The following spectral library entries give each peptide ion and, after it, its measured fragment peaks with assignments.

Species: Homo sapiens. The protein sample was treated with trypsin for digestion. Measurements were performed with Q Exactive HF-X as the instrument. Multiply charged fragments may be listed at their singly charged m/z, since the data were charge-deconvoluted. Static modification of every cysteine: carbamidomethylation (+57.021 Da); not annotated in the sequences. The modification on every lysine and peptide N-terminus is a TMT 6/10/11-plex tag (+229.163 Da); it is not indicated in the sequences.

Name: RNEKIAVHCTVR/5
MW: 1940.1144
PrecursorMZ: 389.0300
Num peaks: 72
102.055 2 imm. E
110.071 74 imm. H
112.087 1 imm. R-NH3
116.017 2
116.071 1
133.043 10 imm. C(cam)
142.098 1
155.093 1
157.126 1
158.093 3 y(1)-NH3
171.077 1
173.129 4 TV-CO internal
175.119 18 y(1)
201.124 2 TV internal
213.627 1
230.171 12 cleaved tag
234.091 2 CT-CO internal
236.664 1
237.113 2
244.076 2 CT-H2O internal
257.161 4 y(2)-NH3
262.086 3 CT internal
274.188 10 y(2)
313.245 1
330.271 2
331.209 2
343.145 2
357.226 2 y(3)-H2O
375.236 18 y(3)
423.612 1
426.247 6
444.258 1
483.289 2 b(2)-NH3
491.240 2
493.314 2
500.316 1 b(2)
517.256 2 y(4)-H2O
518.239 3 y(4)-NH3
535.267 31 y(4)
542.844 1
549.861 2
601.363 3 a(3)
629.358 4 b(3)
672.326 10 y(5)
848.562 2
945.584 1
958.622 6 a(4)
969.589 7 b(4)-NH3
986.617 15 b(4)
1012.606 1
1015.619 5
1071.706 21 a(5)
1074.642 1
1082.674 3 b(5)-NH3
1083.707 2
1086.693 4
1097.714 5
1099.701 22 b(5)
1114.687 3
1126.748 1
1142.743 48 a(6)
1153.712 4 b(6)-NH3
1170.738 100 b(6)
1220.744 1
1223.750 3
1241.812 55 a(7)
1269.807 28 b(7)
1362.875 4
1378.870 13 a(8)
1406.866 5 b(8)
1423.892 1
1785.002 2
Match confidence: confident, 99%

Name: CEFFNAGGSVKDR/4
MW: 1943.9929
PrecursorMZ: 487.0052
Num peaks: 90
101.071 2
102.055 3 imm. E
103.054 2
110.072 5
112.087 3 imm. R-NH3
115.087 1
116.071 1
120.081 50 imm. F
136.076 3
158.093 5 y(1)-NH3
159.092 2
169.134 3
173.150 2
175.119 20 y(1)
176.160 1
186.088 2 AGG internal
186.153 1
188.160 1
200.104 1
212.140 1
214.691 2
215.140 1
229.130 1
230.171 30 cleaved tag
242.150 1
248.182 2
255.146 7
272.172 2
273.213 2
301.208 8
307.708 1
308.210 2
312.180 1
315.260 2
329.239 2
343.255 5
362.207 3 a(1)
376.277 7
386.261 3
390.201 10 b(1)
414.291 1
416.236 1
430.288 3
442.324 7
443.282 2
447.314 2
459.293 2
459.315 2
471.351 2
474.278 6 y(7)(2+)
491.250 7 a(2)
519.245 24 b(2)
532.289 3
543.372 3
544.376 4
614.408 3
615.412 5
620.308 1
631.436 2
638.319 5 a(3)
658.388 1
666.314 12 b(3)
674.446 2
702.441 3
743.471 1
785.388 1 a(4)
787.434 1
790.425 2
800.493 4
813.380 2 b(4)
816.481 4 y(5)-NH3
816.554 2
818.491 2
818.562 2
819.489 3
857.515 6
863.468 1
890.527 3 y(6)
973.681 12
977.513 1
1018.587 9 y(8)
1115.603 6 y(9)-NH3
1115.699 2
1126.666 1
1132.630 8 y(9)
1263.672 2
1302.792 9
1422.324 5
1459.911 100
1790.141 2
Match confidence: confident, 99%

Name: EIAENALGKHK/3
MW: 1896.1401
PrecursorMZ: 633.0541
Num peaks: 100
101.071 3
102.055 6 imm. E
110.072 6 imm. H
112.087 1
120.081 1
136.076 1
155.126 4
156.124 5
157.133 1
158.093 2
158.130 3
158.136 4
173.150 5
175.119 8
175.157 3
176.160 4
183.113 3
186.153 3
188.160 3
200.140 2
214.461 3
216.099 2
226.083 1
226.119 2
229.167 4
230.171 57 cleaved tag
244.093 2
248.181 3
313.247 3
330.271 2
331.219 7 a(1)
343.255 1
359.214 18 b(1)
376.277 20 y(1)
383.205 4
400.231 7
444.303 2 a(2)
472.298 8 b(2)
477.325 1
487.309 2
513.336 14 y(2)
529.274 2
530.323 1
543.335 7 b(3)
601.331 2
620.357 1
644.383 1 a(4)
658.322 2
672.378 7 b(4)
677.915 2 y(8)(2+)
689.405 1
772.361 5
773.498 2
786.422 7 b(5)
826.453 1
857.459 7 b(6)
870.595 3 y(3)
872.433 1
923.464 1
924.469 2
927.617 13 y(4)
970.551 2 b(7)
1027.561 2 b(8)
1036.551 2
1040.701 5 y(5)
1062.648 1
1070.663 2
1108.588 8
1111.597 4
1111.738 4 y(6)
1169.600 2
1199.700 2
1225.782 5 y(7)
1227.698 2
1265.713 28
1269.739 2
1298.641 5
1356.830 4 a(9)
1367.765 1
1384.826 9 b(9)
1425.859 7 y(9)
1493.888 3 a(10)
1512.868 1
1521.884 5 b(10)
1538.952 6 y(10)
1539.889 2
1564.877 1
1569.893 2
1582.899 8
1586.921 3
1588.910 3
1667.990 5
1722.008 5
1724.012 8
1740.029 78
1743.034 2
1816.041 1
1833.072 3
1879.137 5
1897.154 100 prec
Match confidence: confident, 99%

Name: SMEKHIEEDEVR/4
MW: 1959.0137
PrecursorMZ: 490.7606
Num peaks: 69
102.055 5 imm. E
110.072 54 imm. H
111.069 1
112.087 2 imm. R-NH3
115.087 1
116.071 2
142.098 2
158.093 5 y(1)-NH3
175.120 18 y(1)
201.124 1
210.628 1
214.704 3
215.140 3 IE-CO internal
223.156 3
227.067 2 ED-H2O internal
230.171 29 cleaved tag
234.169 2
241.083 2
243.135 2 IE internal
245.078 6 ED internal
248.166 1
257.162 5 y(2)-NH3
274.188 25 y(2)
313.245 2
317.203 5 b(1)
330.271 4
356.110 5 EED-H2O internal
360.246 1
368.195 1
374.120 3 EED internal
385.220 1 y(3)-H2O
403.231 13 y(3)
420.249 2 a(2)
448.244 8 b(2)
467.275 1
467.330 2
485.154 2
501.231 1 y(4)-NH3
503.164 1 EEDE internal
518.258 7 y(4)
549.292 4 a(3)
577.287 15 b(3)
594.313 6
629.292 3 y(5)-H2O
647.301 13 y(5)
749.423 1
758.334 7 y(6)-H2O
776.345 28 y(6)
777.421 2
779.424 1
779.909 1
780.429 2
886.485 6
888.492 2
889.428 8 y(7)
889.493 4
890.555 1
906.550 36 a(4)
914.479 4
916.533 1 b(4)-H2O
917.486 1
934.546 100 b(4)
1027.616 7
1043.610 68 a(5)
1071.605 61 b(5)
1156.695 3
1313.733 4 b(7)
1558.804 5
1961.031 2
Match confidence: confident, 99%

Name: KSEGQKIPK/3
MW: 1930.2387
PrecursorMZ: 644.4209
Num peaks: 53
110.071 2
155.126 3
156.124 3
157.133 1
158.130 2
158.137 3
159.134 2
173.150 2
175.119 3
175.157 2
176.160 2
186.153 2
188.160 2
229.168 2
230.171 34 cleaved tag
243.109 1
248.181 2
301.208 1
376.277 5 y(1)
463.310 1
472.342 1 y(4)(2+)
473.330 26 y(2)
543.335 2
586.414 2 y(3)
587.430 3 b(1)
592.047 1
803.505 3 b(3)
930.544 3
988.589 2 b(5)
1000.695 2
1005.613 1
1065.554 1
1128.754 4 y(6)
1187.714 2
1188.717 3
1223.681 10
1273.806 2
1301.802 11
1317.849 6 a(6)
1344.837 1 y(8)
1345.844 15 b(6)
1430.934 7 a(7)
1458.929 11 b(7)
1545.966 1
1573.994 3
1614.997 1
1616.995 11
1621.016 3
1622.012 7
1702.087 6
1756.106 4
1758.107 5
1774.125 100
Match confidence: confident, 99%